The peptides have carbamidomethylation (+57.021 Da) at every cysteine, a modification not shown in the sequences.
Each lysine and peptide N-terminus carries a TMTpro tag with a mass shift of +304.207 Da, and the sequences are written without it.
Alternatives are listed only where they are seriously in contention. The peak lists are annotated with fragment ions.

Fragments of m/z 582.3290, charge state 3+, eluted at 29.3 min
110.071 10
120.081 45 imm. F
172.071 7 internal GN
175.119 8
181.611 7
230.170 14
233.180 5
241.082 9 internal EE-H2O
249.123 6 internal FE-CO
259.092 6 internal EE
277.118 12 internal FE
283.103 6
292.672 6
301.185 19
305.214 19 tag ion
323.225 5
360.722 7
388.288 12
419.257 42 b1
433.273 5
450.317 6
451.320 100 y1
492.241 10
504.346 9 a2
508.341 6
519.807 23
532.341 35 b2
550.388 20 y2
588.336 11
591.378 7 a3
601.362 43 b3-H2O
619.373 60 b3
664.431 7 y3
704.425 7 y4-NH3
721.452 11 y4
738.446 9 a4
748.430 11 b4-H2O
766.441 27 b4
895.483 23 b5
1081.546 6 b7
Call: NLSFEEGNVK - confident, 99%
Modified residues: only the fixed ones | Chemical formula: C65[13C]14H127N15[15N]4O24 | Calculated mass: 1743.9652 Da | Bond coverage: 9 of 9 | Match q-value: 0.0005 | Taxon: Homo sapiens | Order not fixed by the main ion series: none

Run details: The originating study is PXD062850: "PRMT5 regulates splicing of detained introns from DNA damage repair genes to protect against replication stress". Sample: Homo sapiens. Sample conditions: material: Merkel cell carcinoma cells. Proteins were subjected to digestion with trypsin. Acquisition details: instrument Orbitrap Eclipse, fragmentation HCD.